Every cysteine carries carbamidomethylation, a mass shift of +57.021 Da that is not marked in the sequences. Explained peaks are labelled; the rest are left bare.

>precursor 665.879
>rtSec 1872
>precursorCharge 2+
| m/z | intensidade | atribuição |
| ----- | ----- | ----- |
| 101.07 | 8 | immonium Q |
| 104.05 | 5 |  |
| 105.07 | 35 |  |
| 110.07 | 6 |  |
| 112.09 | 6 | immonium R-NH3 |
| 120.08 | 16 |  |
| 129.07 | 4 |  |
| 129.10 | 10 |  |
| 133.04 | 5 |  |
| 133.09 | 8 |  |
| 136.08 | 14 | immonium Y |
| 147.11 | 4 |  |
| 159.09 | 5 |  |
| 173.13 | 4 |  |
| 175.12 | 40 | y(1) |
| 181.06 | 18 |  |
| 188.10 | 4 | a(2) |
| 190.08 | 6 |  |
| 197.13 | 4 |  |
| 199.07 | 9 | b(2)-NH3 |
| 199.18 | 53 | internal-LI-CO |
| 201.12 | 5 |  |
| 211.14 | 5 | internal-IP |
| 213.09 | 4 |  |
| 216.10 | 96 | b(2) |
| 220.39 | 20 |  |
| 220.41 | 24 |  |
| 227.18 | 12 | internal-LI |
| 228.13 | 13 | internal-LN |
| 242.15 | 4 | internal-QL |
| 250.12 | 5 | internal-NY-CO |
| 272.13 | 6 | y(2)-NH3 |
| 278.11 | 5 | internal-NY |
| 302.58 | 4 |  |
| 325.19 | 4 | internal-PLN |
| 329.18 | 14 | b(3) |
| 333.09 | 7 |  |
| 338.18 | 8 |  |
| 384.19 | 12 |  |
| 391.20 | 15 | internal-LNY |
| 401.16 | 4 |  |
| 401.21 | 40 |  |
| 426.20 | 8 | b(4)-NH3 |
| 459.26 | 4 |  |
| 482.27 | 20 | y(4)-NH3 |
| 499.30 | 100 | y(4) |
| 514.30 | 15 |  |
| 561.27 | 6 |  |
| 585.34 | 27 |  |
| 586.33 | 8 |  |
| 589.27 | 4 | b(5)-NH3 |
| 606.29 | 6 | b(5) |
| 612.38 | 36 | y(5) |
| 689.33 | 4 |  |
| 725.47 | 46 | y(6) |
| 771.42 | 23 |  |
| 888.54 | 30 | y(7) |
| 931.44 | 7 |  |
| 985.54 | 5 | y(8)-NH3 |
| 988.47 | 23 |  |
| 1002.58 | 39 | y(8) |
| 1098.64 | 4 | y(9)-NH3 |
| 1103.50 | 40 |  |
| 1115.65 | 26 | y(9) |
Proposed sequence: SQLNYLIPLNR (confident)
Modifications: none
Formula: C60H99N17O17
Theoretical neutral mass: 1329.7405 Da
Intensity explained: 61%
Bond coverage: 7 of 10
Source protein: Uncharacterized protein (BN1205_013070, B9PYE0)
Protein's organism: Toxoplasma gondii
Neutral mass: 1329.743 Da
Order taken from the database: S1-Q2, P8-N10

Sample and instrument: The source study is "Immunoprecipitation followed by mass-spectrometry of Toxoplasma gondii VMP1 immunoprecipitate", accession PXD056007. Taxon: Toxoplasma gondii RH. Sample conditions: strain: RH TIR1; material: tachyzoites grown in human foreskin fibroblasts; genotype: VMP1 auxin-inducible degron, HA-tagged; treatment: no auxin (IAA); time: 48 h post-infection; extract: anti-HA immunoprecipitate. Protease for the digest: trypsin. Acquisition: HCD on Q Exactive HF.